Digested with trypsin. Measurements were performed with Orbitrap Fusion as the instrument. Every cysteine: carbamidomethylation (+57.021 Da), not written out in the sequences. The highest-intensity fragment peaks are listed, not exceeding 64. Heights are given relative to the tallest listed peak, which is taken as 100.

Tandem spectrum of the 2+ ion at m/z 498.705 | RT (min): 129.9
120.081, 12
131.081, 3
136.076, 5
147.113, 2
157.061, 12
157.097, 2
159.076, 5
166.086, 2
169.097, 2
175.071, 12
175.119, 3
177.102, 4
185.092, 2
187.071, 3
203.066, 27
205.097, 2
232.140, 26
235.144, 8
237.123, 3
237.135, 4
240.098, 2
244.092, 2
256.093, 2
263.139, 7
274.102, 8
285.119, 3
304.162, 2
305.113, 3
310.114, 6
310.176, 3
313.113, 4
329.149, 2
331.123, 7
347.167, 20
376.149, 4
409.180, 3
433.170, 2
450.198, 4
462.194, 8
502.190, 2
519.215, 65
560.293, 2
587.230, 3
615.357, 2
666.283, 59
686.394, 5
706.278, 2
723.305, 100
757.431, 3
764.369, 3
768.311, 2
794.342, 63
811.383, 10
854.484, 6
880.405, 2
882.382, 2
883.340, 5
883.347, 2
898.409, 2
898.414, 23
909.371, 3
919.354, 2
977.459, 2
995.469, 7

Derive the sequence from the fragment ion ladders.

A precursor at m/z 498.705 with charge 2+ means a neutral mass of 995.395 Da.

y ladder, read from the C-terminal end, beginning with water plus a proton (19.018):
y1 175.119: +156.101 = R
y2 232.140: +57.021 = G
y3 347.167: +115.027 = D
y4 462.194: +115.027 = D
y5 519.215: +57.021 = G
y6 666.283: +147.068 = F
y7 723.305: +57.022 = G
y8 794.342: +71.037 = A
y9 909.371: +115.029 = D
Subtract the last y ion from the whole peptide (MH+): 87.03 = S

b series (read from the N-terminus; start 1.007, a proton):
b2 203.066: +202.059 = a gap that fits A + M, or D + S (order open)
b3 274.102: +71.036 = A
b4 331.123: +57.021 = G

Matched peptide: SDAGFGDDGR. Calculated mass: 995.394 Da.

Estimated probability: 99%
Interpreted peaks:
| m/z | ion |
|---|---|
| 723.31 | y7 |
| 519.22 | y5 |
| 794.34 | y8 |
| 666.28 | y6 |
| 203.07 | b2 |
| 232.14 | y2 |
| 347.17 | y3 |
| 175.07 | a2 |
| 120.08 | immonium F |
| 274.10 | b3 |
| 462.19 | y4 |
| 331.12 | b4 |
| 159.08 | int. DA-CO |
| 313.11 | b4-H2O |
| 177.10 | int. GF-CO |
| 175.12 | y1 |
| 909.37 | y9 |
| 187.07 | int. DA |
| 205.10 | int. GF |
| 256.09 | b3-H2O |
| 244.09 | int. DAG |
| 502.19 | y5-NH3 |
| 706.28 | y7-NH3 |